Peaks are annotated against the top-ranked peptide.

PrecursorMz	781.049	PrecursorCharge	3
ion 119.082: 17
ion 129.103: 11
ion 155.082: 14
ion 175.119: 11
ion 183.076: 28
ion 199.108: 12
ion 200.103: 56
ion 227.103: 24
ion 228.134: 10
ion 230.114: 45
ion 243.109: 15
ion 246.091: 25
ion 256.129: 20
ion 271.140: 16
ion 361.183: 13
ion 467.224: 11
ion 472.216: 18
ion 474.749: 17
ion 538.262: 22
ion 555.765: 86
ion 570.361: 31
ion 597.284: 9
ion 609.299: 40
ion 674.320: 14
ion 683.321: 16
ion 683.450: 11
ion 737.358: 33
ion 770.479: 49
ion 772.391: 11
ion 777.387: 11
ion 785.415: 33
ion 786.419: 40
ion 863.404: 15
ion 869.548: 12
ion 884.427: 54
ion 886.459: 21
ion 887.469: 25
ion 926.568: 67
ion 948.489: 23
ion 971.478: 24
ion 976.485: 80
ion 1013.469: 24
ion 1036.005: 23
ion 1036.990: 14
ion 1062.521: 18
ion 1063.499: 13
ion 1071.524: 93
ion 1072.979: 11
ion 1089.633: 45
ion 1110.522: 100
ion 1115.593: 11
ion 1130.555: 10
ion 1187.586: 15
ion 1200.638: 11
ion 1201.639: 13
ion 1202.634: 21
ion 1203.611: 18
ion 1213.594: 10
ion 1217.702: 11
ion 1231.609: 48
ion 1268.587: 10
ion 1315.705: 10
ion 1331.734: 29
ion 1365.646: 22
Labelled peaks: y1 +R (175.119); y3 +YE (467.224); y4 +A (538.262); y5 +A (609.299); y6 +Q (737.358); y7 +F (884.427); y8 +E (1013.469); y9 +P (1110.522); y9++ (555.765); y11 +GT (1268.587); y12 +P (1365.646); y12++ (683.321); y17++ (971.478); y18++ +E (1036.005); y19++ +A (1071.524); b2 +AQ (200.103); b3 +A (271.140); b8 (863.404); b9 +L (976.485); b11 +PG (1130.555); b12 +T (1231.609); y10-H2O++ (597.284); y12-H2O++ (674.320); y19-H2O++ (1062.521); b2-NH3 (183.076); b12-H2O (1213.594); a9 (948.489); a12 (1203.611); int. PG (155.082); int. TP (199.108); int. PE (227.103); int. PGT (256.129)
Possible identities: {"AQAESGRYLPGTPEFQAAYER": "99%"}
Calculated monoisotopic mass: 2340.1135 Da; Matched intensity: 59%; Cleavages seen: 15 of 20; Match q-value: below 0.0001; Order taken from the database: A1-Q2, S5-Y8, Y19-E20

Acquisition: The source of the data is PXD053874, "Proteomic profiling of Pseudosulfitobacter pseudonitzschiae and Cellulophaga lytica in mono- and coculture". The study's record names Cellulophaga lytica and Pseudosulfitobacter pseudonitzschiae. The study examines how coculture on agar affects the proteomes of the marine bacteria Pseudosulfitobacter pseudonitzschiae SW and Cellulophaga lytica PlyA2, which interact through microbial hitchhiking. Monocultures of each strain and cocultures were grown on rich marine agar, with four biological replicate plates per condition, and analysed by label-free shotgun proteomics. The sample: material: cells from agar colonies; medium: RMAR agar (1.2% agar). Proteins were proteolysed with trypsin. Note that the data were acquired on Orbitrap Exploris 480 with HCD fragmentation.